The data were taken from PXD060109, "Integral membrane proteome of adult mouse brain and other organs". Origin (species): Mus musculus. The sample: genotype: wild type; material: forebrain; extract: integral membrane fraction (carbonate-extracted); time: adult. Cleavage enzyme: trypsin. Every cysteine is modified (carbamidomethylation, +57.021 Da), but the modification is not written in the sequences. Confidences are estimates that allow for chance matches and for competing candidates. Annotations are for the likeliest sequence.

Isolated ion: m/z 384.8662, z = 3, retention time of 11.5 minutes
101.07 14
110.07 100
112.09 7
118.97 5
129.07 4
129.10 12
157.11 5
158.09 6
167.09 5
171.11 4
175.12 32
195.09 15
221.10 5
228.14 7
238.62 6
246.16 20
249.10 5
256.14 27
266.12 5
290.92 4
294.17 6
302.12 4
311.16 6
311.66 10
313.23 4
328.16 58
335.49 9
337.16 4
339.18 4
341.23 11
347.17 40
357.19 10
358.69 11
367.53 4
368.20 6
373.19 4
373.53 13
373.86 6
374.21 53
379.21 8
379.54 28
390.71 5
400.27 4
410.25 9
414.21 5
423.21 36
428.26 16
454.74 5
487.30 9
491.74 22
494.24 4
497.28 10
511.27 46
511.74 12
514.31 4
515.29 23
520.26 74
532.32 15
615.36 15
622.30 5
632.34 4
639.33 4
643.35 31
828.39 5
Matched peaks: y1 at 175.12, y4²⁺ at 294.17, y5²⁺ at 358.69, y6²⁺ at 423.21, y7²⁺ at 491.74, y7³⁺ at 328.16, y8²⁺ at 520.26, y8³⁺ at 347.17, b2 at 171.11, y1-H2O at 157.11, y1-NH3 at 158.09, y6-NH3 at 828.39, y6-H2O²⁺ at 414.21, y8-NH3²⁺ at 511.74, imm(Q) at 101.07, imm(H) at 110.07, imm(R-NH3) at 112.09
Candidates, best first:
* LGHEEQQRR (confidence 99%)
Modifications: none
Elemental formula: C46H77N19O16
Theoretical neutral mass: 1151.5796 Da
Error: -2.4 ppm
Explained intensity: 46%
Backbone bonds with an ion: 6 of 8
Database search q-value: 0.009
Species: Mus musculus
Order not fixed by the main ion series: Q6-R8
Likely co-fragmented peptide: RALSSQHQAR (3+), giving b2 at 228.14, y2 at 246.16, b3 at 341.23, y3 at 374.21, b4 at 428.26, y4 at 511.27, b5 at 515.29, y5 at 639.33, b6 at 643.35